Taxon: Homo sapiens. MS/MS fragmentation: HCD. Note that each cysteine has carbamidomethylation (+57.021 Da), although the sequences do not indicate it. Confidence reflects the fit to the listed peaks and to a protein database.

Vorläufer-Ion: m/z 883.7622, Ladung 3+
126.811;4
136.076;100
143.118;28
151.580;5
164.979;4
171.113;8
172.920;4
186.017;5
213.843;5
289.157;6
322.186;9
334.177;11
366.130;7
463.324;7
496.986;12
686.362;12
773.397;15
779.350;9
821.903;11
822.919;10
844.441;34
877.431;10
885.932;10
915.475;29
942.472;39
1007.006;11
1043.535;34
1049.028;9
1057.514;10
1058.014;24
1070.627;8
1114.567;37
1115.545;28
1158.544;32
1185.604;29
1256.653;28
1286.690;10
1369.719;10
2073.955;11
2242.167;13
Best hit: (ac)-LYSDTELQQCLAAAQAASQHVFR (prob. 0.90)
Mods: acetylation on the N-terminus
Elemental formula: C114H177N33O38S
Error: -0.2 ppm
Bonds covered: 10 of 22
From protein: Exosome complex component RRP46 (EXOSC5, Q9NQT4)
Residues: 200-222
Species: Homo sapiens
Observed mass: 2648.265 Da
Fragment annotation: 136.08 = imm(Y) | 322.19 = y2 | 366.13 = internal YSD | 686.36 = y5 | 773.40 = y6 | 844.44 = y7 | 915.48 = y8 | 1043.54 = y9 | 1114.57 = y10 | 1185.60 = y11 | 1256.65 = y12 | 1369.72 = y13 | 2073.96 = b19-H2O